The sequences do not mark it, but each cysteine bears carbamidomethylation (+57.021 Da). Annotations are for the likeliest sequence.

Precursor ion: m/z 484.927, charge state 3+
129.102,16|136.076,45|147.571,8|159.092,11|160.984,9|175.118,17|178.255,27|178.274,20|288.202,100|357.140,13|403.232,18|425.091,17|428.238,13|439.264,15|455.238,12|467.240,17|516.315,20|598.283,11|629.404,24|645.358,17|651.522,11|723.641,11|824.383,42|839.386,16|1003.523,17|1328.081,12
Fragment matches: 136.076 = imm(Y); 175.118 = y1; 288.202 = y2; 403.232 = y3; 467.240 = b3; 516.315 = y4; 598.283 = b4; 629.404 = y5; 645.358 = y10^2; 824.383 = b6
Assignment: YFRMPELIDIR (confidence 99%)
Calculated mass: 1451.7595 Da
Explained intensity: 58%
Backbone bonds with an ion: 8 of 10
Species: Mus musculus

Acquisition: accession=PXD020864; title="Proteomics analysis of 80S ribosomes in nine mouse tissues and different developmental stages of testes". Sample from Mus musculus. Conditions of this sample: material: liver; time: adult; extract: 80S ribosome (monosome) proteins. Protein cleavage by trypsin. Setup: Orbitrap Fusion Lumos, HCD.